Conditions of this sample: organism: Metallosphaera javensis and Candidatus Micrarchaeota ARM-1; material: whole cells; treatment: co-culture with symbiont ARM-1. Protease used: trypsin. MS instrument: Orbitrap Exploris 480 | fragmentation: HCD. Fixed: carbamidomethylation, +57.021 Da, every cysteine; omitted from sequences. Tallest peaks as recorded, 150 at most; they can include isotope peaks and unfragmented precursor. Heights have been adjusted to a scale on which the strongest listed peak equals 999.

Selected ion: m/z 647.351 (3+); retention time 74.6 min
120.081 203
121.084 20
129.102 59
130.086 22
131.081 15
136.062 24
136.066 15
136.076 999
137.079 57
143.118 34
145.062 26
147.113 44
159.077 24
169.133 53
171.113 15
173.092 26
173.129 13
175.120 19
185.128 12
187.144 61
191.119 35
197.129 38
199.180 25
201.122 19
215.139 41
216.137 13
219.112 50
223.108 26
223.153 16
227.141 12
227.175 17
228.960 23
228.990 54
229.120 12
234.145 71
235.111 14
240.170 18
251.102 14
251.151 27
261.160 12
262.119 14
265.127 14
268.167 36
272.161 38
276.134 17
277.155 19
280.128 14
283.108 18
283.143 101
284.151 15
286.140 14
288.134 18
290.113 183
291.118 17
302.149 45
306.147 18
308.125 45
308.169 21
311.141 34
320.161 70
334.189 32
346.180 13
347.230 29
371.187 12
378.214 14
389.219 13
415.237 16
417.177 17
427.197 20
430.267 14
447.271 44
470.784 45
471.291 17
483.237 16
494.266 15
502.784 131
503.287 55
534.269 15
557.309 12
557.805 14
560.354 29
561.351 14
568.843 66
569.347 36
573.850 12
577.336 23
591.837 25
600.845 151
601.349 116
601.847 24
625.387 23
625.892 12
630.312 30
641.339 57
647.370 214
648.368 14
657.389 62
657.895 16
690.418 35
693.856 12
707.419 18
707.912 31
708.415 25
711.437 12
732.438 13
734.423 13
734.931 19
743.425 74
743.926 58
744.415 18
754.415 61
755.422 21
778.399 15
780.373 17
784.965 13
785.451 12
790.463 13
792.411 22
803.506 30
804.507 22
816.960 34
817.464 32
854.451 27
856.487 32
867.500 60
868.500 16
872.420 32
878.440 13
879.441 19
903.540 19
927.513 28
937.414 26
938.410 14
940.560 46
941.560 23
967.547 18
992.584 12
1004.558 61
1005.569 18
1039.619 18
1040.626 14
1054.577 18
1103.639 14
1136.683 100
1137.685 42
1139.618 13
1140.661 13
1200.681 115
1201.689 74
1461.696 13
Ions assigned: 147.113: y1 | 234.145: y2 | 347.230: y3 | 494.266: y4 | 641.339: y5 | 754.415: y6 | 867.500: y7 | 1004.558: y8 | 502.784: y8++ | 1103.639: y9 | 1200.681: y10 | 600.845: y10++ | 657.389: y11++ | 707.912: y12++ | 743.425: y13++ | 816.960: y14++ | 145.062: b2 | 308.125: b3 | 129.102: y1-H2O | 130.086: y1-NH3 | 216.137: y2-H2O | 430.267: y4-CH4SO | 577.336: y5-CH4SO | 690.418: y6-CH4SO | 803.506: y7-CH4SO | 940.560: y8-CH4SO | 470.784: y8-CH4SO++ | 1136.683: y10-CH4SO | 568.843: y10-CH4SO++ | 591.837: y10-H2O++ | 625.387: y11-CH4SO++ | 734.423: y13-H2O++ | 784.965: y14-CH4SO++ | 290.113: b3-H2O | 280.128: a3 | 169.133: int(PV-CO) | 173.092: int(AT) | 173.129: int(LS-CO) | 187.144: int(TL-CO) | 191.119: int(FA-CO) | 197.129: int(PV) | 199.180: int(LI-CO) | 201.122: int(LS) | 215.139: int(TL) | 219.112: int(FA) | 223.108: int(SY-CO) | 227.175: int(LI) | 251.102: int(SY) | 251.151: int(HL) | 261.160: int(IF) | 283.143: int(YF-CO) | 302.149: int(FAT-H2O) | 311.141: int(YF) | 320.161: int(FAT) | 334.189: int(PVH) | 447.271: int(LPVH) | 560.354: int(PVHLI) | 120.081: immonium F | 136.076: immonium Y | 121.084: immonium F M+1 | 137.079: immonium Y M+1 | 291.118: b3-H2O M+1 | 503.287: y8++ M+1 | 569.347: y10-CH4SO++ M+1 | 601.349: y10++ M+1 | 601.847: y10++ M+2 | 625.892: y11-CH4SO++ M+1 | 657.895: y11++ M+1 | 708.415: y12++ M+1 | 734.931: y13-H2O++ M+1 | 743.926: y13++ M+1 | 755.422: y6 M+1 | 804.507: y7-CH4SO M+1 | 817.464: y14++ M+1 | 868.500: y7 M+1 | 941.560: y8-CH4SO M+1 | 1005.569: y8 M+1 | 1137.685: y10-CH4SO M+1 | 1201.689: y10 M+1
Leading candidate: GSYFATLPVHLIFM[+15.9949]LSK [confident]
Modified residues: oxidation on M14
Molecular formula: C93H142N20O23S
Theoretical neutral mass: 1939.0277 Da
Share of listed intensity explained: 75%
Bonds covered: 15 of 16
Observed mass: 1939.031 Da